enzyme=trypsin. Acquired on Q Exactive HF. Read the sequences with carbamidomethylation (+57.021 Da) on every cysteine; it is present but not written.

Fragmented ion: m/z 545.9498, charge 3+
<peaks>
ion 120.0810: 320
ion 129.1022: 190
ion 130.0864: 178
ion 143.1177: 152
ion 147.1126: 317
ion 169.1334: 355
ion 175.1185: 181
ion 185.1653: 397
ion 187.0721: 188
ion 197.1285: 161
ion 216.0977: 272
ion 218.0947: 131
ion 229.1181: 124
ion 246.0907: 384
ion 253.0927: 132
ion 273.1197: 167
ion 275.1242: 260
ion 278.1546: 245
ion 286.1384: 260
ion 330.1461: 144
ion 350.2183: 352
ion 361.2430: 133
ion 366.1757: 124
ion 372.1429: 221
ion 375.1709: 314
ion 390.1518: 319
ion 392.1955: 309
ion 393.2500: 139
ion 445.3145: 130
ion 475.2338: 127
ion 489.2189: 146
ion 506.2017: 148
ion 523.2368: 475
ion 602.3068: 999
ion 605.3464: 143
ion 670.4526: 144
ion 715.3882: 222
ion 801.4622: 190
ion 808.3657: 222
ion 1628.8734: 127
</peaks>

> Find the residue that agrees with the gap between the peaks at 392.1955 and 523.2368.
The match is methionine (M): gap 131.0413, residue mass 131.0405.

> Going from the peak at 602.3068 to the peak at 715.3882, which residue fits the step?
The observed gap, 113.0814, agrees with the residue mass of leucine or isoleucine (L/I), 113.0841.

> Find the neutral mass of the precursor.
By the relation M = (m/z − 1.00728) × 3, M is 1634.828 Da.

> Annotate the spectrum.
y(1)+ at 147.1126; y(2)+ at 278.1546; y(3)+ at 392.1955; y(4)+ at 523.2368; y(7)+ at 808.3657; y(12)+++ at 475.2338; b(3)+ at 350.2183; b(5)+ at 602.3068; b(6)+ at 715.3882; y(1)-H2O+ at 129.1022; y(1)-NH3+ at 130.0864; y(3)-NH3+ at 375.1709; a(2)+ at 185.1653; DA internal at 187.0721; MN-CO internal at 218.0947; DI internal at 229.1181; MN internal at 246.0907; HD internal at 253.0927; HH internal at 275.1242; DAV internal at 286.1384; HDI internal at 366.1757; HHD internal at 390.1518; VHHD internal at 489.2189

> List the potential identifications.
LVHHDIIDAVMNMK, very high